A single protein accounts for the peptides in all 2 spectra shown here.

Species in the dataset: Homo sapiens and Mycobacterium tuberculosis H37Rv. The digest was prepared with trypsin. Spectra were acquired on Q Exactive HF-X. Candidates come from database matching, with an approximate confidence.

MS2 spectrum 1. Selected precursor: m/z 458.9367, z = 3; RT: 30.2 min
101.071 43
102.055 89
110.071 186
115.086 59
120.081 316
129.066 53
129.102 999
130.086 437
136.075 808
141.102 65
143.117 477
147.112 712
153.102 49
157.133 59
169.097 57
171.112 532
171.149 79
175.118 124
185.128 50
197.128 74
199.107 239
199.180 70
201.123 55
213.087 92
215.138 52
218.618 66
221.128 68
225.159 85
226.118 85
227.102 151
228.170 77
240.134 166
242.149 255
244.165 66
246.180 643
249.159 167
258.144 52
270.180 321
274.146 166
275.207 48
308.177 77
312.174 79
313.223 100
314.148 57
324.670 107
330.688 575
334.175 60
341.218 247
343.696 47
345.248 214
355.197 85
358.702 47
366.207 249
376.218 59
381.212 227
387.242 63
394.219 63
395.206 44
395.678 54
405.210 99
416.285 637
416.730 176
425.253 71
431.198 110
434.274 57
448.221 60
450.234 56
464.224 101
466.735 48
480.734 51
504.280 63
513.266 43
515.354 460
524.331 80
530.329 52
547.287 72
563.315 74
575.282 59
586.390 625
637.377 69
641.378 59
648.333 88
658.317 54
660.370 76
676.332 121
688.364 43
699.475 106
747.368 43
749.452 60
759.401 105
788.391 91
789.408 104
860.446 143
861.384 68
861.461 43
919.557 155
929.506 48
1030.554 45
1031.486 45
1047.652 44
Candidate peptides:
#1 TPEKGYLAVAVVK - 99%
Annotated peaks: 129.10 = y1-18, 136.08 = Imm-Y, 147.11 = y1, 246.18 = y2, 416.29 = y4, 586.39 = y6, 171.11 = a2, 515.35 = y5, 130.09 = y1-17, 270.18 = int(VAV), 242.15 = int(AVA), 341.22 = int(AVAV), 199.11 = b2, 345.25 = y3, 240.13 = int(EK-18), 919.56 = y9, 227.10 = int(PE), 860.45 = b8, 676.33 = b6, 699.48 = y7, 789.41 = b7, 405.21 = int(GYLA), 102.06 = Imm-E, 648.33 = a6, 355.20 = int(PEK), 524.33 = y10^2, 228.17 = y2-18, 425.25 = y12^3, 637.38 = y12^2, 334.18 = int(GYL), 157.13 = int(LA-28), 575.28 = int(PEKGY), 658.32 = b6-18, 258.14 = int(EK), 185.13 = int(LA), 1030.55 = b10, 395.21 = b7^2, 1047.65 = y10, 513.27 = b5, 688.36 = int(PEKGYL)

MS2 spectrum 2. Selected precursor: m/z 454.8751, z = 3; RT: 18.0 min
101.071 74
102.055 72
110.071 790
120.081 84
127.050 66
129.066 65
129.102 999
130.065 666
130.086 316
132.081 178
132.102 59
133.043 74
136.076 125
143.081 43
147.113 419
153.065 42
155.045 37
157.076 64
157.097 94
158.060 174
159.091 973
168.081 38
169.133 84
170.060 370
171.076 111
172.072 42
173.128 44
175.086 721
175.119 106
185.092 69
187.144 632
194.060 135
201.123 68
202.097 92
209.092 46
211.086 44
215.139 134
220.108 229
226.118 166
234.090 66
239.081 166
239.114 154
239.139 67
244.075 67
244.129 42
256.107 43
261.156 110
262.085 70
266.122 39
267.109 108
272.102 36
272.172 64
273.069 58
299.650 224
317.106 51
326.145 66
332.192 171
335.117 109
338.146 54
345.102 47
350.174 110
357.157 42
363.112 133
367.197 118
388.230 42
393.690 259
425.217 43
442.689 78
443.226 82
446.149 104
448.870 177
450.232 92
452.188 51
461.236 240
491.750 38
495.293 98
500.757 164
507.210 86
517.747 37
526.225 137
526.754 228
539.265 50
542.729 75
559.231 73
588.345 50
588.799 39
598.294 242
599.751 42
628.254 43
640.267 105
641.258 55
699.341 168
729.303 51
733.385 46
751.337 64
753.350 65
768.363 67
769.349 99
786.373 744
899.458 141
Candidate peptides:
#1 W[Oxidation]C[Carbamidomethyl]TISTHEANK - 90%
Annotated peaks: 129.10 = y1-18, 159.09 = Imm-W, 110.07 = Imm-H, 786.37 = y7, 175.09 = a1, 187.14 = int(TI-28), 147.11 = y1, 130.09 = y1-17, 393.69 = y7^2, 598.29 = y5, 461.24 = y4, 299.65 = y5^2, 448.87 = p-18^3, 332.19 = y3, 699.34 = y6, 500.76 = y9^2, 239.11 = int(TH), 899.46 = y8, 215.14 = int(TI), 363.11 = b2, 350.17 = y6^2, 261.16 = y2, 335.12 = a2, 267.11 = int(HE), 446.15 = b3-18, 769.35 = y7-17, 450.23 = y8^2, 507.21 = b8-18^2, 443.23 = y4-18, 442.69 = b7-18^2, 542.73 = b9-18^2, 133.04 = Imm-C(cam), 559.23 = b4-18, 102.06 = Imm-E, 262.09 = int(C[Carbamidomethyl]T), 201.12 = int(IS), 768.36 = y7-18, 244.08 = int(C[Carbamidomethyl]T-18), 326.15 = int(STH), 234.09 = int(C[Carbamidomethyl]T-28), 338.15 = int(HEA), 452.19 = int(HEAN), 345.10 = b2-18, 173.13 = int(IS-28), 244.13 = y2-17, 599.75 = b10-18^2, 491.75 = y9-18^2

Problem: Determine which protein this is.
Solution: Serotransferrin (TF, Q29443, Bos taurus).

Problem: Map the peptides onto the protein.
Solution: WCTISTHEANK (27-37), TPEKGYLAVAVVK (444-456).

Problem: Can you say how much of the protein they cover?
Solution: Sequence coverage is 3% (24 of 704 residues).